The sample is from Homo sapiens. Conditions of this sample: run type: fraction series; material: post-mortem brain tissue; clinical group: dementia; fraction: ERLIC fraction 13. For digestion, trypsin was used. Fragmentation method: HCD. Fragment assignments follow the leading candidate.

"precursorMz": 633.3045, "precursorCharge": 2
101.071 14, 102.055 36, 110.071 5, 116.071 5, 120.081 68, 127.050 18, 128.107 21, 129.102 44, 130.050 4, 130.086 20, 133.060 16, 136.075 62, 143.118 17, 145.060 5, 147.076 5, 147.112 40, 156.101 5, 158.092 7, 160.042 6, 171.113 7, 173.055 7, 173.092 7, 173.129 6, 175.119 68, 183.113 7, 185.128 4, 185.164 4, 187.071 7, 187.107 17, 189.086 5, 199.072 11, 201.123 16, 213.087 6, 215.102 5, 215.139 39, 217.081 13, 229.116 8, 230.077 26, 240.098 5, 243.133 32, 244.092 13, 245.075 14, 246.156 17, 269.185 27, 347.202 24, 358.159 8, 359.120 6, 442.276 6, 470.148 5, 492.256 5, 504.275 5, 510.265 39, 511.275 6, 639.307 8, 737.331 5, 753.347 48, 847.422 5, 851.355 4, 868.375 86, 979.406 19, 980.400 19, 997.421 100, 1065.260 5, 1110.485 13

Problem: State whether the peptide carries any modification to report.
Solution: Yep: acetylation on the N-terminus.

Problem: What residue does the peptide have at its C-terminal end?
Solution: Arginine, i.e. R.

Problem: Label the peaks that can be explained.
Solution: 102.055: immonium E | 128.107: a1 | 136.075: immonium Y | 156.101: b1 | 158.092: y1-NH3 | 173.092: TA internal | 175.119: y1 | 215.139: IE-CO internal | 217.081: ED-CO internal | 230.077: DN internal | 243.133: IE internal | 244.092: NE internal | 245.075: ED internal | 246.156: y2 | 269.185: b2 | 347.202: y3 | 358.159: IED internal | 359.120: EDN internal | 492.256: y4-H2O | 510.265: y4 | 639.307: y5 | 753.347: y6 | 851.355: y7-NH3 | 868.375: y7 | 979.406: y8-H2O | 980.400: y8-NH3 | 997.421: y8

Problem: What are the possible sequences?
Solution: (ac)-LIEDNEYTAR
Certainty: high, 99%

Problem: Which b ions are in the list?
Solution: b1 and b2.